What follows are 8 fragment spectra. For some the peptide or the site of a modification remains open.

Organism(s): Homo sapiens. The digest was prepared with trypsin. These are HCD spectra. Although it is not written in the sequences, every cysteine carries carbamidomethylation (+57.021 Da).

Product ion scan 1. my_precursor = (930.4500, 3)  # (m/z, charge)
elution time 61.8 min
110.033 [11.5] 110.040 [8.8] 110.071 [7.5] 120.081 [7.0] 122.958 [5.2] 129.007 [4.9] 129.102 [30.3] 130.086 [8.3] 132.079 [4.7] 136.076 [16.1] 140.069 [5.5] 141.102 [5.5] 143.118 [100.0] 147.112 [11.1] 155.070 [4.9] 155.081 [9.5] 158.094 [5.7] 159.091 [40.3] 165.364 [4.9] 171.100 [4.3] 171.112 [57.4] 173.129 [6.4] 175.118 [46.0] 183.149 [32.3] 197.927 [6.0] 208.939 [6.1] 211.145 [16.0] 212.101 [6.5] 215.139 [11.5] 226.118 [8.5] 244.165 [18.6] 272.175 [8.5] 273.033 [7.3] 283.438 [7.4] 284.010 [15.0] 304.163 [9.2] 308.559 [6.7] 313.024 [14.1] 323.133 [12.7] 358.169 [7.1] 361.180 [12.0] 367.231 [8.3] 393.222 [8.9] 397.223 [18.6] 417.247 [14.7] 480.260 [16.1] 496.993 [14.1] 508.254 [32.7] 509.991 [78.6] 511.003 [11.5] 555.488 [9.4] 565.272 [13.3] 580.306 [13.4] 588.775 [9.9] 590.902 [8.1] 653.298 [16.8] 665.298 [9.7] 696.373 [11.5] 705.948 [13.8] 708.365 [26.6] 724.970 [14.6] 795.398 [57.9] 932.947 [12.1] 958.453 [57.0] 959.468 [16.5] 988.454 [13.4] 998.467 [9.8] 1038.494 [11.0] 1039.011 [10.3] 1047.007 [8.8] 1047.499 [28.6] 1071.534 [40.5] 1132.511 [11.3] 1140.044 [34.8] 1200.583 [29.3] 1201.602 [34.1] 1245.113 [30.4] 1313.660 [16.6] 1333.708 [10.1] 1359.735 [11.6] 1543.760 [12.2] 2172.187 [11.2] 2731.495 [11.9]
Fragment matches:
175.118,y1 +R
304.163,y2 +E
417.247,y3 +L
580.306,y4 +Y
708.365,y5 +Q
795.398,y6 +S
958.453,y7 +Y
1071.534,y8 +L
1200.583,y9 +E
1313.660,y10 +I
932.947,y16 2+
1047.007,y18 2+ +VE
1140.044,y19 2+ +W
1245.113,y21 2+ +PL
171.112,b2 +AV
696.373,b6
158.094,y1-NH3
988.454,y17-H2O 2+
1038.494,y18-NH3 2+
143.118,a2
183.149,internal-PL-CO
211.145,internal-PL
397.223,internal-PLW
110.071,immonium H
136.076,immonium Y
159.091,immonium W
Proposed sequence: AVEPLWVEGAGHNDIELYSQYLER with an M+1 precursor
Certainty: very likely, 90%
Could also be: none
PTMs: none
Formula: C126H186N32O40
Matched intensity: 50%
Stretches of unproven order: A1-V2, P4-L5, V7-E8, G9-D14

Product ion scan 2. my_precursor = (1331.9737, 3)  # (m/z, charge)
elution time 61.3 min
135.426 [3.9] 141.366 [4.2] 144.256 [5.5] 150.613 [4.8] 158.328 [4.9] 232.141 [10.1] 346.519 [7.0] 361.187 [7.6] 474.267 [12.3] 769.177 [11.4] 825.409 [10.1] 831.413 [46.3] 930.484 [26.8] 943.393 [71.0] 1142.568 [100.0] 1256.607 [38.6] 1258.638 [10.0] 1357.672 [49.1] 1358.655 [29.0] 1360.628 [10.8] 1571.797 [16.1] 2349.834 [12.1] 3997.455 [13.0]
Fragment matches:
232.141,y2 +GR
361.187,y3 +E
474.267,y4 +L
831.413,y8
930.484,y9 +V
1142.568,y11 +PD
1256.607,y12 +N
1357.672,y13 +T
1571.797,y15 +TI
943.393,b8
Proposed sequence: VM[Oxidation]YDFAAEPGNNELTVNEGEIITITNPDVGGGWLEGR
Certainty: very likely, 90%
Could also be: none
PTMs: oxidation on M2
Formula: C174H265N45O61S
Precursor mass error: +6.4 ppm
Matched intensity: 75%
Stretches of unproven order: V1-E8, P9-I22, T23-I24, P27-D28, G30-W33, G36-R37

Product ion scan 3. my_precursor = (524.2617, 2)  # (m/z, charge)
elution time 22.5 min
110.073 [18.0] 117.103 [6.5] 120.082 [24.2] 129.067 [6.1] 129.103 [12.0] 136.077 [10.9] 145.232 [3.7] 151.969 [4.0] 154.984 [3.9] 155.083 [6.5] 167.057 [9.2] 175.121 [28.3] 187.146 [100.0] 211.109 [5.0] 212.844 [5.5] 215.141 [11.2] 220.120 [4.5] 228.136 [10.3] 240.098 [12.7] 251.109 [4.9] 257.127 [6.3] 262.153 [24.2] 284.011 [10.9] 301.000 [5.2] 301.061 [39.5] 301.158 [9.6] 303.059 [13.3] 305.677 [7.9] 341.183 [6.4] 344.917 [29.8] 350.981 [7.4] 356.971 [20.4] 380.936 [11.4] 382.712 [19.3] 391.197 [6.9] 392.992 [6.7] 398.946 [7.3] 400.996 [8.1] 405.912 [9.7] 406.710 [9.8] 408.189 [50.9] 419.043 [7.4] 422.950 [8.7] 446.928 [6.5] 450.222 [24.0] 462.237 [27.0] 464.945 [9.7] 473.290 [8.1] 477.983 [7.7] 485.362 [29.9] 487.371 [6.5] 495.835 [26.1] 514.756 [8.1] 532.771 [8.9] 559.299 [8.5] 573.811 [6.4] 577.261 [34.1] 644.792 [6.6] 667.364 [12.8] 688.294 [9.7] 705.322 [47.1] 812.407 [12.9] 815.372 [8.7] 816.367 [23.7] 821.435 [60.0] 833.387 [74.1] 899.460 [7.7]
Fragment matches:
175.121,y1 +R
262.153,y2 +S
391.197,y3 +E
462.237,y4 +A
577.261,y5 +N[Deamidated]
705.322,y6 +Q
833.387,y7 +Q
215.141,b2 +TL
688.294,y6-NH3
815.372,y7-H2O
816.367,y7-NH3
408.189,y7-H2O 2+
187.146,a2
Proposed sequence: TLQQN[Deamidated]AESR
Certainty: near certain, 98%
Could also be: none
PTMs: deamidation on N5
Formula: C41H70N14O18
Precursor mass error: +9.2 ppm
Matched intensity: 41%
Stretches of unproven order: T1-L2

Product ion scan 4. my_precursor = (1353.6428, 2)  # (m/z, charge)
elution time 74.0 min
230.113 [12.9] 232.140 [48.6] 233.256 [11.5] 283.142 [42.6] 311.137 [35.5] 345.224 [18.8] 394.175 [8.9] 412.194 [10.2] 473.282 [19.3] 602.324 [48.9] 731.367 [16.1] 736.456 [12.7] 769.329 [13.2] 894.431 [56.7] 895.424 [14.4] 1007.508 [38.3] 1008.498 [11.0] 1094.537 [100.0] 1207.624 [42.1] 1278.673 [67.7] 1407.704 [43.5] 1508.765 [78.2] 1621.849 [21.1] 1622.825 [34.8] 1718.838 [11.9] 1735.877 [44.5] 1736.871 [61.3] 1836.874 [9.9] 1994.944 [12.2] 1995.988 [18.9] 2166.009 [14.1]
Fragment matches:
232.140,y2 +GR
345.224,y3 +L
473.282,y4 +Q
602.324,y5 +E
731.367,y6 +E
894.431,y7 +Y
1007.508,y8 +L
1094.537,y9 +S
1207.624,y10 +L
1278.673,y11 +A
1407.704,y12 +E
1508.765,y13 +T
1621.849,y14 +L
1735.877,y15 +N
2166.009,y19
311.137,b2 +YF
412.194,b3 +T
1718.838,y15-NH3
394.175,b3-H2O
283.142,a2
230.113,internal-TQ
1736.871,y15 isotope
Proposed sequence: YFTQGNCVNLTEALSLYEEQLGR with an M+1 precursor
Certainty: very likely, 85%
Could also be: none
PTMs: only the fixed ones
Formula: C118H181N31O40S
Matched intensity: 86%
Stretches of unproven order: Y1-F2, G5-V8, G22-R23

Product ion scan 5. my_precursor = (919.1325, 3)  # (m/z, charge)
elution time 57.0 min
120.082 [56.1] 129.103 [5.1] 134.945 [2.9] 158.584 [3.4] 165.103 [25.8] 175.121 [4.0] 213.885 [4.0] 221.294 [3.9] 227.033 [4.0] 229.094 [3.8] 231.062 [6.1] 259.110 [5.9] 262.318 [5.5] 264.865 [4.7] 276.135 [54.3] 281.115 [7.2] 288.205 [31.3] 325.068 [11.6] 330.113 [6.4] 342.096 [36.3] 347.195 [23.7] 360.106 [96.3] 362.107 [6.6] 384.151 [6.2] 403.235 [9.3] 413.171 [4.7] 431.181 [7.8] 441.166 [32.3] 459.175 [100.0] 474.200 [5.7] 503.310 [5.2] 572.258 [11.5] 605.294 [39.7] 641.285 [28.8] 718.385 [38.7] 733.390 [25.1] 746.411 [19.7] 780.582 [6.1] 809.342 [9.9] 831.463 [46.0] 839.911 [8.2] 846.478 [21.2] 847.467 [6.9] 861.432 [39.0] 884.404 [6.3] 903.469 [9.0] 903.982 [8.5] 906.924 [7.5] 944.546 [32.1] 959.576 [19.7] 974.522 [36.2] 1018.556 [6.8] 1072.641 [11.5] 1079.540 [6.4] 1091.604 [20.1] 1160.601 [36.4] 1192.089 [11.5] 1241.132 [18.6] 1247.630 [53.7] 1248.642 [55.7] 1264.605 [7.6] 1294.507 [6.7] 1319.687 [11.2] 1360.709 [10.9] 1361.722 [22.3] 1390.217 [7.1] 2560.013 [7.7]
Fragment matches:
175.121,y1 +R
288.205,y2 +L
403.235,y3 +D
605.294,y5 +SD
718.385,y6 +I
831.463,y7 +L
944.546,y8 +L
1091.604,y9 +F
1319.687,y11 +NN
746.411,y13 2+ +TA
503.310,b4
1264.605,b11
431.181,internal-ISDD
120.082,immonium F
Proposed sequence: KFQVDMTLDADTANNFLLISDDLR
Certainty: likely, 65%
Could also be: KFQVDMTLDAN[Deamidated]TANNFLLISDDLR, long shot, 20%
More than one sequence is compatible with the scan.

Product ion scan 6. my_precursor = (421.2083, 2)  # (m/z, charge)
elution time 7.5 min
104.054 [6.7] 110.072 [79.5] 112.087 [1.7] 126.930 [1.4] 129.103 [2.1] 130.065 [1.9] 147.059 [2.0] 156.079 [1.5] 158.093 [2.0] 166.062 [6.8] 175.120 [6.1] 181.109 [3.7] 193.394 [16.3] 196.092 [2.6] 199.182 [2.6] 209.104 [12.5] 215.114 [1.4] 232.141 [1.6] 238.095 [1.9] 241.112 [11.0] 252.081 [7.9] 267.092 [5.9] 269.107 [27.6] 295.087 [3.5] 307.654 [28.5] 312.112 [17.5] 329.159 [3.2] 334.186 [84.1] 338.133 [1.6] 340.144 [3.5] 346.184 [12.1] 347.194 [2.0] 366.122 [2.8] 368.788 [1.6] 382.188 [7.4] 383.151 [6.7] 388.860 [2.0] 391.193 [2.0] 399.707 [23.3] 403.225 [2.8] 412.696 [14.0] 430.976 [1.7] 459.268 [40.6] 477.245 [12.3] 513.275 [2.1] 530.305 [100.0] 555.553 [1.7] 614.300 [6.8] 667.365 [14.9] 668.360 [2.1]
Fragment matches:
175.120,y1 +R
232.141,y2 +G
346.184,y3 +N
459.268,y4 +I
530.305,y5 +A
667.365,y6 +H
334.186,y6 2+
312.112,b2 +[Carbamyl]-MH
383.151,b3 +A
158.093,y1-NH3
215.114,y2-NH3
329.159,y3-NH3
513.275,y5-NH3
147.059,a1
412.696,prec-NH3 2+
181.109,internal-HA-CO
209.104,internal-HA
104.054,immonium M
110.072,immonium H
112.087,immonium R-NH3
Proposed sequence: [Carbamyl]-MHAINGR
Certainty: near certain, 99%
Could also be: none
PTMs: carbamylation on the N-terminus
Formula: C33H56N14O10S
Precursor mass error: -0.5 ppm
Matched intensity: 68%
Stretches of unproven order: none

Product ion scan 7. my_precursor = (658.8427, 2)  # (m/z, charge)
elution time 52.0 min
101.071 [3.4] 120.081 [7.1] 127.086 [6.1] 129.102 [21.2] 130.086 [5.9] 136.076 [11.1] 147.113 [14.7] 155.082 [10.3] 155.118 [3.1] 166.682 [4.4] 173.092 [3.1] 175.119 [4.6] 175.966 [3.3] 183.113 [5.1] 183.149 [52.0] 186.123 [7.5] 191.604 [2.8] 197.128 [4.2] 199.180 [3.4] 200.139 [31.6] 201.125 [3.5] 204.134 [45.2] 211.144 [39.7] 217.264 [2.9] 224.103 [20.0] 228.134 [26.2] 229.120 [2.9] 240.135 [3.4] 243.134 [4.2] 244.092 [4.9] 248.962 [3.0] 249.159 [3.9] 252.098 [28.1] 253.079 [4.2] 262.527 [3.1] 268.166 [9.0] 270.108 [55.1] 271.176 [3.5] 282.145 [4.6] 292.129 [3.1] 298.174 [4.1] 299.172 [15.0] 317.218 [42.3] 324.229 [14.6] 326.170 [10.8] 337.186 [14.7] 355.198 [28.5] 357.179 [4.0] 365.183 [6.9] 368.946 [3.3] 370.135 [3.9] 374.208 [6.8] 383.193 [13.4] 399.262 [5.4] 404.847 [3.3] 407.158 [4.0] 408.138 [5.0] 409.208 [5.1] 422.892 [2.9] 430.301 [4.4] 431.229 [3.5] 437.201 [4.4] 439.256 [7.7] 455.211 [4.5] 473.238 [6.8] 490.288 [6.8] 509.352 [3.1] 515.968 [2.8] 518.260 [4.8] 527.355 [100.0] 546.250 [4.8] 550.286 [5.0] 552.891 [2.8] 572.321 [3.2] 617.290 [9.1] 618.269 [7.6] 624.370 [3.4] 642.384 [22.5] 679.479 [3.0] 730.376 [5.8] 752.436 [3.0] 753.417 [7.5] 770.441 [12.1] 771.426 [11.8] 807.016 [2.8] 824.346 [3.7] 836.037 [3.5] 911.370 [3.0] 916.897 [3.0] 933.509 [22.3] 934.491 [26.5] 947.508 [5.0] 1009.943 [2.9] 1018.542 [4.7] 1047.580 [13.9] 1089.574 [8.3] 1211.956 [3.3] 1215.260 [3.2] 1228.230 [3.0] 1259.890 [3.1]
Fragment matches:
147.113,y1 +K
204.134,y2 +G
317.218,y3 +L
430.301,y4 +L
527.355,y5 +P
642.384,y6 +D
771.426,y7 +Q[Deamidated]
934.491,y8 +Y
1047.580,y9 +L
270.108,b3 +DGP
383.193,b4 +L
129.102,y1-H2O
130.086,y1-NH3
186.123,y2-H2O
624.370,y6-H2O
753.417,y7-H2O
252.098,b3-H2O
365.183,b4-H2O
355.198,a4
127.086,internal-GP-CO
155.082,internal-GP
183.149,internal-PL-CO
211.144,internal-PL
268.166,internal-GPL
324.229,internal-PLL
326.170,internal-DPL
374.208,internal-PLY
408.138,internal-YQ[Deamidated]D
431.229,internal-GPLY
439.256,internal-DPLL
455.211,internal-Q[Deamidated]DPL
136.076,immonium Y
Proposed sequence: DGPLYQ[Deamidated]DPLLGK
Certainty: near certain, 98%
Could also be: none
PTMs: deamidation on Q6
Formula: C60H93N13O20
Precursor mass error: +3.7 ppm
Matched intensity: 62%
Stretches of unproven order: D1-P3

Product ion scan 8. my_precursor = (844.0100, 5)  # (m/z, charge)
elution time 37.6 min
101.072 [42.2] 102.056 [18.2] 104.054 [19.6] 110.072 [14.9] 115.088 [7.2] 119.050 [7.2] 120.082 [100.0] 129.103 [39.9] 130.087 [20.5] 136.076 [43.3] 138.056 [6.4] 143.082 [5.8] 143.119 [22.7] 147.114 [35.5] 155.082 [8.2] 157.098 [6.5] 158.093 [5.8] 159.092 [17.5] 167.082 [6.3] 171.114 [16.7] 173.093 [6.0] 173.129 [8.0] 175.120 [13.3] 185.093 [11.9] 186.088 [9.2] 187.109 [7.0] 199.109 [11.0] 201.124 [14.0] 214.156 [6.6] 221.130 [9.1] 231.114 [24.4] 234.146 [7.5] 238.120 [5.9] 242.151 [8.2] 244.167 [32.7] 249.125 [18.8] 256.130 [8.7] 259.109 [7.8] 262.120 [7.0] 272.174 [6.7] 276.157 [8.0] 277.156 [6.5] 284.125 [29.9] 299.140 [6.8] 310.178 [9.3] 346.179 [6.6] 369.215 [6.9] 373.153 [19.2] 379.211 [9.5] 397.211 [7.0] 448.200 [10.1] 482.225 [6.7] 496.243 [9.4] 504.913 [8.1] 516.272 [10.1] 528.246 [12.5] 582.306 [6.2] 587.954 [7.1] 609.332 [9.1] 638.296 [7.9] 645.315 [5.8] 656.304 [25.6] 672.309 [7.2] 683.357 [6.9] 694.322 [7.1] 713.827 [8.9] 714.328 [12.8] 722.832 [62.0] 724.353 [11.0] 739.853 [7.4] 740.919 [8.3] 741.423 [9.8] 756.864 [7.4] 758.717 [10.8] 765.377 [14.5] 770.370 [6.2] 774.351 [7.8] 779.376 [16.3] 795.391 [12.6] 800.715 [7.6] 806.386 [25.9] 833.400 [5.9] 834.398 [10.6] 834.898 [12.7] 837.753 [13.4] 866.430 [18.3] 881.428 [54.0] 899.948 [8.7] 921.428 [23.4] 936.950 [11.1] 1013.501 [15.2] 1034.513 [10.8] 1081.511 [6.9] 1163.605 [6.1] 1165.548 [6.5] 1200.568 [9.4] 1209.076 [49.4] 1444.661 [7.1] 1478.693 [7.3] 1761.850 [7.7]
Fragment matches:
175.120,y1 +R
379.211,y3 +GF
516.272,y4 +H
645.315,y5 +E
774.351,y6 +E
921.428,y7 +F
1034.513,y8 +I
1165.548,y9 +M
1478.693,y12 +GQQ
739.853,y12 2+
1761.850,y15 +PSV
881.428,y15 2+
587.954,y15 3+
1081.511,y19 2+
1209.076,y22 2+ +PGT
806.386,y22 3+
199.109,b2 +TP
346.179,b3 +F
683.357,b6 +VTH
694.322,b13 2+
1444.661,b14 +G
722.832,b14 2+
779.376,b15 2+ +I
899.948,b17 2+ +QL
158.093,y1-NH3
936.950,y16-NH3 2+
1200.568,y22-NH3 2+
713.827,b14-H2O 2+
770.370,b15-H2O 2+
834.398,b16-H2O 2+
834.898,b16-NH3 2+
171.114,a2
129.103,internal-VG-CO
155.082,internal-PG
157.098,internal-VG
167.082,internal-PS-H2O
173.129,internal-VT-CO
185.093,internal-PS
186.088,internal-GQ
187.109,internal-SV
201.124,internal-VT
214.156,internal-IQ-CO
238.120,internal-PGT-H2O
242.151,internal-IQ
256.130,internal-PGT
369.215,internal-LPGT
528.246,internal-PGTSGQ
582.306,internal-PFVTH
101.072,immonium Q
102.056,immonium E
104.054,immonium M
110.072,immonium H
120.082,immonium F
136.076,immonium Y
714.328,b14-H2O 2+ isotope
Proposed sequence: TPFVTHPGYDTGNGIQLPGTSGQQPSVGQQMIFEEHGFR with an M+1 precursor
Certainty: very likely, 90%
Could also be: none
PTMs: none
Formula: C186H276N52O59S
Matched intensity: 61%
Stretches of unproven order: T1-P2, V4-H6, P7-N13, Q16-L17, P18-T20, S21-Q24, P25-V27, G28-Q30, G37-F38